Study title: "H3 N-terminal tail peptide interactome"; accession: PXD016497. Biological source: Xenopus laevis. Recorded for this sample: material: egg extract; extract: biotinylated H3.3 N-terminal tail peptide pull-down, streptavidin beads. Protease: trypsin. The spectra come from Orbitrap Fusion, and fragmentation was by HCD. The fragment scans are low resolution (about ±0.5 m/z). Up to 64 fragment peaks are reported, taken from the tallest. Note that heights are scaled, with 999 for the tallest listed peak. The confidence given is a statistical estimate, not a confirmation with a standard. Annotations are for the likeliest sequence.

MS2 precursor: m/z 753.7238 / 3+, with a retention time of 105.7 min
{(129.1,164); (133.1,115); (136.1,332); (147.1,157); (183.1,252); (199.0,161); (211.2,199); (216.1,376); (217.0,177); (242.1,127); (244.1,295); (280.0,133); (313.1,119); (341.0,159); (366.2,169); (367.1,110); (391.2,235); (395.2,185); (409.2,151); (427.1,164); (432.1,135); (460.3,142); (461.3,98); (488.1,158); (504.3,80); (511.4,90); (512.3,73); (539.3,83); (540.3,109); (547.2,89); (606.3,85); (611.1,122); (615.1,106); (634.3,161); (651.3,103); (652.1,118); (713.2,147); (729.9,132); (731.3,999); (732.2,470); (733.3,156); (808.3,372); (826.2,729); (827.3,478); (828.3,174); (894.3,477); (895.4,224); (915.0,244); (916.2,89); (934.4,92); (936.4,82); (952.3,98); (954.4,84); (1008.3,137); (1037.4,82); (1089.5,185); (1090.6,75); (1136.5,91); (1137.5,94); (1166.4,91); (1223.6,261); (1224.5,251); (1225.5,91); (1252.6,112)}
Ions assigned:
147.1 → y1 +K
244.1 → y2 +P
391.2 → y3 +F
547.2 → y5 +GV
634.3 → y6 +S
731.3 → y7 +P
366.2 → y7++
894.3 → y8 +Y
504.3 → y9++ +L
1136.5 → y10 +E
1223.6 → y11 +S
915.0 → y17++
216.1 → b2 +SQ
432.1 → b4 +TD
713.2 → b7 +PPS
826.2 → b8 +I
1252.6 → b12
1008.3 → b19++
199.0 → b2-NH3
808.3 → b8-H2O
136.1 → imm(Y)
732.2 → y7 M+1
827.3 → b8 M+1
895.4 → y8 M+1
1224.5 → y11 M+1
Leading candidate: SQTDPPSIPISELYPSGVFPK (99%)
Modifications: none
Chemical formula: C104H159N23O33
Calculated mass: 2258.1471 Da
Precursor error: +1.1 ppm
Intensity explained: 60%
Backbone bonds with an ion: 14 of 20
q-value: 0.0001
Residues whose order the peaks leave open: S1-Q2, T3-D4, P5-S7, P9-I10, G17-V18